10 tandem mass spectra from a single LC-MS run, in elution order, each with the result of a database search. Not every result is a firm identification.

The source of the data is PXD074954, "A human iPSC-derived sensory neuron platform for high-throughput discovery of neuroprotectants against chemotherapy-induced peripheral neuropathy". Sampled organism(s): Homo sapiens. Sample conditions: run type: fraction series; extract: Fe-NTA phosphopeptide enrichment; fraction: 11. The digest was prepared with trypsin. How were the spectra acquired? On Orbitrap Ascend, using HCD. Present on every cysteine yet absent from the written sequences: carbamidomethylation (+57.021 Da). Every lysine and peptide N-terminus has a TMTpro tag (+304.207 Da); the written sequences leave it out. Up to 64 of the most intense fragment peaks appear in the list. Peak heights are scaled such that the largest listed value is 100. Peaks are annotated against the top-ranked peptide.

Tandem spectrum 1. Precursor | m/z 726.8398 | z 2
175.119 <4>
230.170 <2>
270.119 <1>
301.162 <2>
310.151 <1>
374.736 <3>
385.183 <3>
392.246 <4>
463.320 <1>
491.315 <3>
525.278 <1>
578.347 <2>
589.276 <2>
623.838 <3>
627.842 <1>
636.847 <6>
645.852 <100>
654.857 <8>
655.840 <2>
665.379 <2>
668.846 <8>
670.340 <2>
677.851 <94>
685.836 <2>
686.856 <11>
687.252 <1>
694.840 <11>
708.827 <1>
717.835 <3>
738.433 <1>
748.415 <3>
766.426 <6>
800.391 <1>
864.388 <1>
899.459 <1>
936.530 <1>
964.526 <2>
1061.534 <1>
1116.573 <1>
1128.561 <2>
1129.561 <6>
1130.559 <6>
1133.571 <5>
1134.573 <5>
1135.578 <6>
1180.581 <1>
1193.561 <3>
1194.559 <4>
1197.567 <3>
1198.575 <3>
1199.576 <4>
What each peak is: 175.119 y1 +R, 687.252 y5, 392.246 b1 +S, 491.315 b2 +V, 578.347 b3 +S, 665.379 b4 +S, 766.426 b5 +T, 964.526 b7 +PT, 589.276 y5-H3PO4, 864.388 y8-H3PO4, 748.415 b5-H2O, 1180.581 b9-H3PO4, 463.320 a2, 738.433 a5, 936.530 a7, 677.851 precursor-H3PO4^2, 694.840 precursor-CH4SO^2, 717.835 precursor-H2O^2
Shortlist:
1) SVSSTPTM(ox)S(ph)R	very likely
Protein: TATA element modulatory factor (TMF1, P82094); Protein positions: 925-934; Peptide ends: one end was not made by the enzyme; Residues whose order the peaks leave open: P6-T7, M8-S9

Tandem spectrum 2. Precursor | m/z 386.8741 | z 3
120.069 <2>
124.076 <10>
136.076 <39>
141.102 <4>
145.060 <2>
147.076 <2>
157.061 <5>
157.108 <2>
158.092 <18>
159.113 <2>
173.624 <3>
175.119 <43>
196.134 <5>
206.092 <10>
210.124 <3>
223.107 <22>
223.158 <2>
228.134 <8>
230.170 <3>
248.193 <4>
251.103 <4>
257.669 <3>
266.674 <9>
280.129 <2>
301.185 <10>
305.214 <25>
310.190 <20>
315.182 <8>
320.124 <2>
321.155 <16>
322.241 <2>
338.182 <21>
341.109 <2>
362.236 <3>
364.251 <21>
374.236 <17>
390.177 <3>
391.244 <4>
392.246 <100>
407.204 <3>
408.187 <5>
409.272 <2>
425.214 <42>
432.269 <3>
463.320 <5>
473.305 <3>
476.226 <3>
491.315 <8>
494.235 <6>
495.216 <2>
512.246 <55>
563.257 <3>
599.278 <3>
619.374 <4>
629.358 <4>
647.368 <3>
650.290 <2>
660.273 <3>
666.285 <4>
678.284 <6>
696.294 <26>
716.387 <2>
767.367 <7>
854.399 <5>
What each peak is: 175.119 y1 +R, 338.182 y2 +Y, 425.214 y3 +S, 512.246 y4 +S, 599.278 y5 +S, 767.367 y7 +VS(-h2o), 392.246 b1 +S, 491.315 b2 +V, 647.368 b4 +S(-h2o)S, 157.108 y1-H2O, 158.092 y1-NH3, 321.155 y2-NH3, 407.204 y3-H2O, 408.187 y3-NH3, 494.235 y4-H2O, 495.216 y4-NH3, 650.290 y6-H2O, 473.305 b2-H2O, 629.358 b4-H2O, 716.387 b5-H2O, 364.251 a1, 463.320 a2, 619.374 a4, 157.061 internal S(-h2o)S, 223.107 internal SY-CO, 251.103 internal SY, 136.076 immonium Y, 305.214 intact tag
Shortlist:
1) SVS(-h2o)SSSYR	toss-up
2) SVSS(-h2o)SSYR	long shot
These differ only in where the modification sits.
Protein: Vimentin (VIM, P08670); Protein positions: 5-12

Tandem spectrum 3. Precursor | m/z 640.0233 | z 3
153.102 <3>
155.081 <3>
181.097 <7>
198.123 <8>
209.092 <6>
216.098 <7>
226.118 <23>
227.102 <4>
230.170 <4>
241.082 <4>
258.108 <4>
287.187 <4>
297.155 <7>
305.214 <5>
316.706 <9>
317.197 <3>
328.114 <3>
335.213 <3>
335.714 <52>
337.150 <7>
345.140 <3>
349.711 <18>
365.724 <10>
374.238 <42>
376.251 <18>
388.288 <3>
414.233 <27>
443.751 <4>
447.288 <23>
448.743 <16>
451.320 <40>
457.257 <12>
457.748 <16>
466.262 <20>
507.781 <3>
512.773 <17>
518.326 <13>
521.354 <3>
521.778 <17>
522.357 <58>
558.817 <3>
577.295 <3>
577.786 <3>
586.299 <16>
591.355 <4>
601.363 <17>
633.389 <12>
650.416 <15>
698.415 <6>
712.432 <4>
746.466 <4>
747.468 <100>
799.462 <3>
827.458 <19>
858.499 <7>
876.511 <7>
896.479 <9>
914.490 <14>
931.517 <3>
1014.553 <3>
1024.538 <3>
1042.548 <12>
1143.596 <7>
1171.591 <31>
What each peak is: 451.320 y1 +K, 522.357 y2 +A, 650.416 y3 +Q, 747.468 y4 +P, 374.238 y4^2, 876.511 y5 +E, 376.251 b1 +A, 447.288 b2 +A, 518.326 b3 +A, 601.363 b4 +T(-h2o), 698.415 b5 +P, 827.458 b6 +E, 914.490 b7 +S, 1042.548 b8 +Q, 1171.591 b9 +E, 633.389 y3-NH3, 317.197 y3-NH3^2, 365.724 y4-NH3^2, 858.499 y5-H2O, 896.479 b7-H2O, 1024.538 b8-H2O, 799.462 a6, 1014.553 a8, 1143.596 a9, 153.102 internal T(-h2o)P-CO, 155.081 internal AT(-h2o), 181.097 internal T(-h2o)P, 198.123 internal PQ-CO, 209.092 internal PE-H2O, 216.098 internal SQ, 226.118 internal PQ, 227.102 internal PE, 258.108 internal QE, 297.155 internal PQA, 345.140 internal ESQ, 305.214 intact tag
Shortlist:
1) AAAT(-h2o)PESQEPQAK	very likely
Protein: MARCKS-related protein (MARCKSL1, P49006); Protein positions: 145-157; Residues whose order the peaks leave open: none

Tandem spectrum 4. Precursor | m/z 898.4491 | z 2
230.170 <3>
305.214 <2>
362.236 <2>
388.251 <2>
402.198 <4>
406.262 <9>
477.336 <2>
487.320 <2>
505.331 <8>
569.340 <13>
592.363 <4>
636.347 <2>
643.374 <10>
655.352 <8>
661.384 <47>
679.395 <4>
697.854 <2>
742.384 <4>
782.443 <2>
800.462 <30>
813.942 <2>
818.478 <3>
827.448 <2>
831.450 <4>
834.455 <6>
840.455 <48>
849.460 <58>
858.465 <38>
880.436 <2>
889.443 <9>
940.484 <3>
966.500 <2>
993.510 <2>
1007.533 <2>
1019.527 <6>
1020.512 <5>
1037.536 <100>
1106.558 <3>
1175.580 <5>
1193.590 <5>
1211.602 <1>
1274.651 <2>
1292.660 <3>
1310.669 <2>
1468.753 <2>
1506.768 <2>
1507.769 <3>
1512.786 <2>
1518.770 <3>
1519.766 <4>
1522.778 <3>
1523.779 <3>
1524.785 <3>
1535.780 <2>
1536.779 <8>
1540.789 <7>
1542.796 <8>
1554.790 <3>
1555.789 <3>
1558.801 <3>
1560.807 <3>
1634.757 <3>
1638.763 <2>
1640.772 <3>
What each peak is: 402.198 y5, 655.352 y7 +PR, 742.384 y8 +S, 940.484 y10 +PT, 1037.536 y11 +P, 406.262 b1 +T, 505.331 b2 +V, 592.363 b3 +S, 697.854 b10^2, 1019.527 y11-H2O, 1020.512 y11-NH3, 1106.558 y12-H3PO4, 1193.590 y13-H3PO4, 1292.660 y14-H3PO4, 487.320 b2-H2O, 661.384 b4-H3PO4, 477.336 a2, 849.460 precursor-H3PO4^2, 889.443 precursor-H2O^2, 636.347 internal PPTSPR, 305.214 intact tag
Shortlist:
1) TVSS(ph)PPTSPRPGSAA	near certain
Protein: Signal recognition particle subunit SRP72 (SRP72, O76094); Protein positions: 618-632; Peptide ends: one end was not made by the enzyme; Residues whose order the peaks leave open: P6-T7, P9-R10, P11-A15

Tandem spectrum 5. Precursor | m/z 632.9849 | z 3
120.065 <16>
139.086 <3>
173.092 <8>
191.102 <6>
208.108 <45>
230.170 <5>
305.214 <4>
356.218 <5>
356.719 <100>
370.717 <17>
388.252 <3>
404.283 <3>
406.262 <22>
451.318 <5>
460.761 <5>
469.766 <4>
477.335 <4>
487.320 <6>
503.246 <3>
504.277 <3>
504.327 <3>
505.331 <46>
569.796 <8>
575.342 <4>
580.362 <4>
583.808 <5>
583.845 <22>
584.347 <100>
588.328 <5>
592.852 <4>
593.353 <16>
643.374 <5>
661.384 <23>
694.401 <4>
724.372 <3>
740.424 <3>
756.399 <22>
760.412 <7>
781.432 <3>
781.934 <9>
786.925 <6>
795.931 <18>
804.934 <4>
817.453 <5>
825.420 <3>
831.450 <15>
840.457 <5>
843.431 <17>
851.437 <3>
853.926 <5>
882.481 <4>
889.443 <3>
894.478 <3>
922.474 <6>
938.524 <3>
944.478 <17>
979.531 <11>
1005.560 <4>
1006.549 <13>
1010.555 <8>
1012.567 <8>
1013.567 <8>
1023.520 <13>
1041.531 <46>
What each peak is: 120.065 y1 +T, 191.102 y2 +A, 503.246 y6, 756.399 y8 +PR, 843.431 y9 +S, 944.478 y10 +T, 1041.531 y11 +P, 569.796 y12^2 +P, 406.262 b1 +T, 505.331 b2 +V, 853.926 b14^2, 889.443 b15^2 +A, 173.092 y2-H2O, 825.420 y9-H2O, 1023.520 y11-H2O, 487.320 b2-H2O, 661.384 b4-H3PO4, 804.934 b14-H3PO4^2, 840.457 b15-H3PO4^2, 477.335 a2, 305.214 intact tag
Shortlist:
1) TVSS(ph)PPTSPRPGSAAT	very likely
2) TVS(ph)SPPTSPRPGSAAT	long shot
These differ only in where the modification sits.
Protein: Signal recognition particle subunit SRP72 (SRP72, O76094); Protein positions: 618-633; Peptide ends: one end was not made by the enzyme; Residues whose order the peaks leave open: S3-S4, P9-R10, P11-A14

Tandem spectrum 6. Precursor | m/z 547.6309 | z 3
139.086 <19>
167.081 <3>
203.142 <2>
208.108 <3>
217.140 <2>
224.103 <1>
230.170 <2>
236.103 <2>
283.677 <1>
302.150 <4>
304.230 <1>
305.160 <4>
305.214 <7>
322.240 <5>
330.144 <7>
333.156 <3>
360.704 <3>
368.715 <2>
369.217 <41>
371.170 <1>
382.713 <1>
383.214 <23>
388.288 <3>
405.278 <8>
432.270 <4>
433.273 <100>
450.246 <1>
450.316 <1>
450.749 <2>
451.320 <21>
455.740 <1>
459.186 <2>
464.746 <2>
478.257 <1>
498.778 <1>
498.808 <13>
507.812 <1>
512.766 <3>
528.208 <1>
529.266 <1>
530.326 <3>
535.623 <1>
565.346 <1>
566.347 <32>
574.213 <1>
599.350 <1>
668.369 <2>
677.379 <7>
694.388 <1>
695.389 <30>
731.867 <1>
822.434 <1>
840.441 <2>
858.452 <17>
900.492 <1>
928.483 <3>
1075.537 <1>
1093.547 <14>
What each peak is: 451.320 y1 +K, 566.347 y2 +D, 283.677 y2^2, 695.389 y3 +E, 858.452 y4 +Y, 478.257 y5^2 +P, 512.766 y6^2 +S(-h2o), 433.273 b1 +Q, 530.326 b2 +P, 1075.537 b7, 677.379 y3-H2O, 840.441 y4-H2O, 1093.547 y7-H2O, 599.350 b3-H2O, 668.369 b4-H2O, 928.483 b6-H2O, 405.278 a1, 139.086 internal S(-h2o)P-CO, 167.081 internal S(-h2o)P, 330.144 internal S(-h2o)PY, 459.186 internal S(-h2o)PYE, 305.214 intact tag
Shortlist:
1) QPSS(-h2o)PYEDK	toss-up
2) QPS(-h2o)SPYEDK	long shot
These differ only in where the modification sits.
Protein: Serine/arginine repetitive matrix protein 2 (SRRM2, Q9UQ35); Protein positions: 330-338

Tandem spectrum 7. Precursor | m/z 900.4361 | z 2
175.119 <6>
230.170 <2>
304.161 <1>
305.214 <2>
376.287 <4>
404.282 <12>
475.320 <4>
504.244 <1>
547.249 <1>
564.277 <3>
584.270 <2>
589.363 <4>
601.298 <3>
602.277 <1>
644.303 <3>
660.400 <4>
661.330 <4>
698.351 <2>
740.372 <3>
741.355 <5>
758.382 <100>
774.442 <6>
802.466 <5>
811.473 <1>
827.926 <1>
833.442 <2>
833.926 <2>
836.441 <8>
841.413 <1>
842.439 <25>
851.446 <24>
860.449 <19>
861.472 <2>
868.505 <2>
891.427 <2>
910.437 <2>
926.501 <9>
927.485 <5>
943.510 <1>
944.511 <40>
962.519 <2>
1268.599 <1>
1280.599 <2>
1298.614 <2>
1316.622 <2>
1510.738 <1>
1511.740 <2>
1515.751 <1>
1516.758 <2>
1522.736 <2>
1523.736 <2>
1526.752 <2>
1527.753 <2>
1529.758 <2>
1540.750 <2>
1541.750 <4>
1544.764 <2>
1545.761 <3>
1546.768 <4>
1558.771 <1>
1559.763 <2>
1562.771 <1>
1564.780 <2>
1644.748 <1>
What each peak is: 175.119 y1 +R, 304.161 y2 +E, 564.277 y4 +PY, 661.330 y5 +P, 758.382 y6 +P, 404.282 b1 +V, 475.320 b2 +A, 589.363 b3 +N, 660.400 b4 +A, 774.442 b5 +N, 861.472 b6 +S, 547.249 y4-NH3, 644.303 y5-NH3, 740.372 y6-H2O, 741.355 y6-NH3, 841.413 y7-H3PO4, 1298.614 y12-H3PO4, 944.511 b7-H3PO4, 1316.622 b10-NH3, 376.287 a1, 851.446 precursor-H3PO4^2, 891.427 precursor-H2O^2, 584.270 internal PPPYE, 305.214 intact tag
Shortlist:
1) VANANST(ph)PPPYER	near certain
Protein: RNA-binding protein 14 (RBM14, Q96PK6); Protein positions: 566-578; Peptide ends: one end was not made by the enzyme; Residues whose order the peaks leave open: P10-Y11

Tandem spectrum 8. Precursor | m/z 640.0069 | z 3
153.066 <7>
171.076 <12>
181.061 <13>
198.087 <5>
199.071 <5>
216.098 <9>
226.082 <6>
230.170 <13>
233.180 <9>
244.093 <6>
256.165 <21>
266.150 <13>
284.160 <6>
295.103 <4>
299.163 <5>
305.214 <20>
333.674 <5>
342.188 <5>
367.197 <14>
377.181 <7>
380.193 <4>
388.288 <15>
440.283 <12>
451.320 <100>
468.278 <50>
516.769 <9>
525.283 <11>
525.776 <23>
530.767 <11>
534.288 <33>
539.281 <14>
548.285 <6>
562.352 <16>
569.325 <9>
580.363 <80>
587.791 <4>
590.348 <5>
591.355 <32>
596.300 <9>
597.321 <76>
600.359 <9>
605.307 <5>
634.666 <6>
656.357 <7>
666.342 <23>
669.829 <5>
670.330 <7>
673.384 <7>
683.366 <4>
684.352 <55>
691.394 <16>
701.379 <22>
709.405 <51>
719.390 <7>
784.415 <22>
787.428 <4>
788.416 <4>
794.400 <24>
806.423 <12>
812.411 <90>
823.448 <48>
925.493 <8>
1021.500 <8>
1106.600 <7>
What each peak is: -
Shortlist: no reliable match

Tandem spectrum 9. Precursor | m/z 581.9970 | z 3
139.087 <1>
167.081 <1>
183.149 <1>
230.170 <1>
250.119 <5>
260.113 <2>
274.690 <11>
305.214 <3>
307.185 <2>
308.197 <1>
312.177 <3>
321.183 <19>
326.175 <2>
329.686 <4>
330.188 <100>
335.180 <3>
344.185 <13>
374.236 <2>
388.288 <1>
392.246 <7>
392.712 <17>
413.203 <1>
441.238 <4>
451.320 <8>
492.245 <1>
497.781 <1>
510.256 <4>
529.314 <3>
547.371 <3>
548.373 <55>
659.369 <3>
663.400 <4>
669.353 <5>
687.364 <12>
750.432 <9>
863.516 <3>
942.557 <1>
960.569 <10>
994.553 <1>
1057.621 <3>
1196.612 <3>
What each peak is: 451.320 y1 +K, 548.373 y2 +P, 274.690 y2^2, 663.400 y3 +D, 750.432 y4 +S, 863.516 y5 +L, 960.569 y6 +P, 1057.621 y7 +P, 529.314 y7^2, 392.246 b1 +S, 687.364 b4 +ES(-h2o)P, 994.553 b7 +PPL, 1196.612 b9 +SD, 942.557 y6-H2O, 669.353 b4-H2O, 659.369 a4, 139.087 internal S(-h2o)P-CO, 167.081 internal S(-h2o)P, 308.197 internal PPL, 413.203 internal PLSD, 510.256 internal PPLSD, 305.214 intact tag
Shortlist:
1) SES(-h2o)PPPLSDPK	likely
2) S(-h2o)ESPPPLSDPK	long shot
These differ only in where the modification sits.
Protein: Bromodomain-containing protein 3 (BRD3, Q15059); Protein positions: 261-271

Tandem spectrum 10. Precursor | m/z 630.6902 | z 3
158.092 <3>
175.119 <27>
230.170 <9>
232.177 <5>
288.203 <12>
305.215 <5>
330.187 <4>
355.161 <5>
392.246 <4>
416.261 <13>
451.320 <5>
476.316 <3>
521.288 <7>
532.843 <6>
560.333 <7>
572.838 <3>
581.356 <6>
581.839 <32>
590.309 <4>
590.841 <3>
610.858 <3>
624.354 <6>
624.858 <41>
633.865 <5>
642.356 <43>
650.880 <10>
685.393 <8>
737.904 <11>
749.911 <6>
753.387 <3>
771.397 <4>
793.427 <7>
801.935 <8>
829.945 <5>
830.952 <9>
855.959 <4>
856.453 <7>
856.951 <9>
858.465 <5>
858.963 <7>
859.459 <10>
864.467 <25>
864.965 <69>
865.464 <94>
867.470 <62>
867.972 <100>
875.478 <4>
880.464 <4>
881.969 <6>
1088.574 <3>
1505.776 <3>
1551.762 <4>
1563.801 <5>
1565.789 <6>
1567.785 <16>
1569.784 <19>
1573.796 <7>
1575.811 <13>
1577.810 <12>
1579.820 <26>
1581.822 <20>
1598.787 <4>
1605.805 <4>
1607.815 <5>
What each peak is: 175.119 y1 +R, 288.203 y2 +L, 416.261 y3 +Q, 642.356 y5 +PE, 771.397 y6 +E, 650.880 y8^2 +PK, 685.393 y9^2 +S(-h2o), 749.911 y10^2 +E, 392.246 b1 +S, 521.288 b2 +E, 590.309 b3 +S(-h2o), 560.333 b5^2 +PK, 624.858 b6^2 +E, 737.904 b8^2 +PE, 801.935 b9^2 +Q, 158.092 y1-NH3, 753.387 y6-H2O, 793.427 b9-NH3^2, 355.161 internal PEQ, 305.215 intact tag
Shortlist:
1) SES(-h2o)PKEPEQLR	very likely
Residues whose order the peaks leave open: P4-K5, P7-E8